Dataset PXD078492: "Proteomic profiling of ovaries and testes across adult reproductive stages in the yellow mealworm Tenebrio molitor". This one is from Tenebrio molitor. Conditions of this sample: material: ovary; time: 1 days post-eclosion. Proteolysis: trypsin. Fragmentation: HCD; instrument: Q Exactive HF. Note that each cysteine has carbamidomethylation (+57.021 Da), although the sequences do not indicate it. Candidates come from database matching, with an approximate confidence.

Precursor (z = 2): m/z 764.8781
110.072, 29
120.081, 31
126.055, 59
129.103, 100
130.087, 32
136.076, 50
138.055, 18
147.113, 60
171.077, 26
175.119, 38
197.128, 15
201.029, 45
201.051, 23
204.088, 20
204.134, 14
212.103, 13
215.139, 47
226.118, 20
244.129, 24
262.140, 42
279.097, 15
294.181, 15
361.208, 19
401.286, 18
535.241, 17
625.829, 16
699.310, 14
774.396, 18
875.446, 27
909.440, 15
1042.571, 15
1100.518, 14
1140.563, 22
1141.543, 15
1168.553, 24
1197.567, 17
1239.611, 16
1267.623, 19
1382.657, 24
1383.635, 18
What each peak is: 147.113 = y1 +K; 262.140 = y2 +D; 361.208 = y3 +V; 625.829 = y10^2+; 279.097 = b2 +YD; 699.310 = b5 +TYR; 909.440 = b7 +PI; 535.241 = b8^2+ +C; 1168.553 = b9 +V; 1267.623 = b10 +V; 1382.657 = b11 +D; 129.103 = y1-H2O; 130.087 = y1-NH3; 244.129 = y2-H2O; 136.076 = immonium Y
Likeliest peptide: YDTYRPICVVDK
ID confidence: high, 99%
PTMs: only the fixed ones | Chemical formula: C68H105N17O21S | Monoisotopic mass: 1527.7392 Da | Precursor mass error: +1.6 ppm | Share of listed intensity explained: 44% | Bond coverage: 7 of 11 | Protein match: Vitellogenin (GEV33_007113, A0A8J6HJW5) | Order taken from the database: Y1-D2, T3-R5, P6-I7